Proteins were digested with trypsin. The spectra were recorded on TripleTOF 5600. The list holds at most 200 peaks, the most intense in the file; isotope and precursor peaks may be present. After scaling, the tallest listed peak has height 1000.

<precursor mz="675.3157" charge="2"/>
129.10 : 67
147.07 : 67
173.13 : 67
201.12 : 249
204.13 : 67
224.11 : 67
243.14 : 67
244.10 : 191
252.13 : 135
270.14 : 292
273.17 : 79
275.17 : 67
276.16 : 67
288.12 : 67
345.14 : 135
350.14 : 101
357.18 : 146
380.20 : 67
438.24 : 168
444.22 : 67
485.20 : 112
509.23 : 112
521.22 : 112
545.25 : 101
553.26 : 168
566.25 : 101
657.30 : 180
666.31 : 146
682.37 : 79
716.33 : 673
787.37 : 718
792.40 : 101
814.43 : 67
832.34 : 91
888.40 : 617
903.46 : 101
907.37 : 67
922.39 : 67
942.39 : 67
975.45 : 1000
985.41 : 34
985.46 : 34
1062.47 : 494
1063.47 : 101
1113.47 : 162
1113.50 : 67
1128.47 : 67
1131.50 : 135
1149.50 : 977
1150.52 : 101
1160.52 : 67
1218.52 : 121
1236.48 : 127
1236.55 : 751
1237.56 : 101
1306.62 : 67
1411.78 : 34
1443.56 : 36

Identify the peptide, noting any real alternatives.
LSSSSTAYDYAGK [0.99]

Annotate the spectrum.
- y(1)-H2O, 129.10
- a(2), 173.13
- b(2), 201.12
- y(2), 204.13
- b(3)-H2O, 270.14
- y(3), 275.17
- b(4)-H2O, 357.18
- y(4), 438.24
- b(5)-H2O, 444.22
- b(6)-H2O, 545.25
- y(5), 553.26
- y(11)-H2O++, 566.25
- precursor-H2O++, 666.31
- y(6), 716.33
- y(7), 787.37
- y(8), 888.40
- y(9), 975.45
- y(10), 1062.47
- y(10) 13C, 1063.47
- b(11)-H2O, 1128.47
- y(11)-H2O, 1131.50
- y(11), 1149.50
- y(11) 13C, 1150.52
- y(12)-H2O, 1218.52
- y(12), 1236.55

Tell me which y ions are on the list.
y2, y3, y4, y5, y6, y7, y8, y9, y10, y11 and y12.

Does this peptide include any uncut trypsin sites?
None present.

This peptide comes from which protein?
Cytochrome c oxidase subunit 7A2-like, mitochondrial (COX7A2L, A0A8D1LT61), residues 45 to 57; the same sequence is also encoded elsewhere (other genes: 1).

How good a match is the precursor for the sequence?
The deviation from the calculated m/z of 675.3146 is +1.6 ppm.